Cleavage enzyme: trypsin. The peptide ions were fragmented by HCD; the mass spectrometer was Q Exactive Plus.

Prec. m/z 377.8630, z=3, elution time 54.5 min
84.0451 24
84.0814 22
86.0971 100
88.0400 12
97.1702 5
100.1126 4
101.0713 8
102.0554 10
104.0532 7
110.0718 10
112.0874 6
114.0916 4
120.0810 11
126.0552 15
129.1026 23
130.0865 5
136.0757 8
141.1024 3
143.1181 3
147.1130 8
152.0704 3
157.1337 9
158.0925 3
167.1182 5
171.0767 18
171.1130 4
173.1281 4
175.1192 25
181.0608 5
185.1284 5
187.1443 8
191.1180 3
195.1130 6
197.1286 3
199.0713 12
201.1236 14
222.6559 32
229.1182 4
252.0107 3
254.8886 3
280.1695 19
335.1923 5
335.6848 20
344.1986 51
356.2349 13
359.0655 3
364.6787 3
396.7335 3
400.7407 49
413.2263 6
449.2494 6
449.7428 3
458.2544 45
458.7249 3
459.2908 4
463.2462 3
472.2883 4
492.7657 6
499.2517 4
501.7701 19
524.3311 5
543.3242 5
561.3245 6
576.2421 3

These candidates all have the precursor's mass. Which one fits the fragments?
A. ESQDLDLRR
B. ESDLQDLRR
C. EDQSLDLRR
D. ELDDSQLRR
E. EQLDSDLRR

B, ESDLQDLRR. Matched ions (b and y): 5 for A, 7 for B, 4 for C, 3 for D and 4 for E.

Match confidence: 0.99
Annotated peaks: 84.0451 immonium E-H2O, 86.0971 immonium L/I, 88.0400 immonium D, 101.0713 immonium Q, 102.0554 a1, 112.0874 immonium R-NH3, 158.0925 y1-NH3, 175.1192 y1, 199.0713 b2-H2O, 201.1236 int DL-CO, 222.6559 y3 2+, 229.1182 int DL, 280.1695 y4 2+, 335.1923 y5-H2O 2+, 335.6848 y5-NH3 2+, 344.1986 y5 2+, 400.7407 y6 2+, 449.2494 y7-H2O 2+, 449.7428 y7-NH3 2+, 458.2544 y7 2+, 492.7657 y8-H2O 2+, 501.7701 y8 2+